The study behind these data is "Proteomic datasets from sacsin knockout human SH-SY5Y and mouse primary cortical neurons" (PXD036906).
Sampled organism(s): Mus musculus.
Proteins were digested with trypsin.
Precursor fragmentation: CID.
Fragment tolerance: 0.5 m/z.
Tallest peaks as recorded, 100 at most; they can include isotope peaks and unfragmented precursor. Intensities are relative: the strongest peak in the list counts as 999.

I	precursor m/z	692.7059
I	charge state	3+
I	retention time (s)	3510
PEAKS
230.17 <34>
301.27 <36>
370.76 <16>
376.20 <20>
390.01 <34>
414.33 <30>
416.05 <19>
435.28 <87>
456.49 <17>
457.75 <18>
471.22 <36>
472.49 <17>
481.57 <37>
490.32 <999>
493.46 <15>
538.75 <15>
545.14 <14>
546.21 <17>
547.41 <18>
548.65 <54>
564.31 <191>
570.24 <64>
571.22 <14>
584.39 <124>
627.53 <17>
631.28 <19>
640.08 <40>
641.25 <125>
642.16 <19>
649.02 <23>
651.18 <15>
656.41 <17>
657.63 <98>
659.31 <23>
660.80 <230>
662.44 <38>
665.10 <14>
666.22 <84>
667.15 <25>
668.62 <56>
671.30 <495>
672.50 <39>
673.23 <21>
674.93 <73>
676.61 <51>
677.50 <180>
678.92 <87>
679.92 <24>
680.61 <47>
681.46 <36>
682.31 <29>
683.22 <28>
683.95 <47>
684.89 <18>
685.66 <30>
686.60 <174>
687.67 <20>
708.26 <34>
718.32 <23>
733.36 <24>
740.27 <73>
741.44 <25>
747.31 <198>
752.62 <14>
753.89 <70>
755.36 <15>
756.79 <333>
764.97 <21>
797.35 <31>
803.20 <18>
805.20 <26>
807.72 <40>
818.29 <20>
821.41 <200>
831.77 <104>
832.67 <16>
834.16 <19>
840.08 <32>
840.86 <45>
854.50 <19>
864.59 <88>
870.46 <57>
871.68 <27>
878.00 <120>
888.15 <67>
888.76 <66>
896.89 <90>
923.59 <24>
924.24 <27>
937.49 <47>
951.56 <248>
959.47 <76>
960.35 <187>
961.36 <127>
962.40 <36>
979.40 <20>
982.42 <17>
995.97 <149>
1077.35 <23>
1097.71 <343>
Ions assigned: 435.28 -> y3; 564.31 -> y4; 979.40 -> y8; 490.32 -> y8^2+; 718.32 -> y14^2+; 753.89 -> y15^2+; 831.77 -> y17^2+; 301.27 -> b1; 414.33 -> b2; 471.22 -> b3; 570.24 -> b4; 641.25 -> b5; 1097.71 -> b11; 756.79 -> b15^2+; 821.41 -> b16^2+; 878.00 -> b17^2+; 951.56 -> b18^2+; 571.22 -> b4 iso1; 642.16 -> b5 iso1
Interpretation: [+229.1629]-ALGVAVGGGADGSRDELFR, 0.99
Modified residues: a TMT 6/10/11-plex tag on the N-terminus; Formula: C86[13C]4H147N26[15N]O29; Calculated mass: 2075.0963 Da; Error: -0.2 ppm; Source protein: Syntaxin-18 (Stx18, Q8VDS8)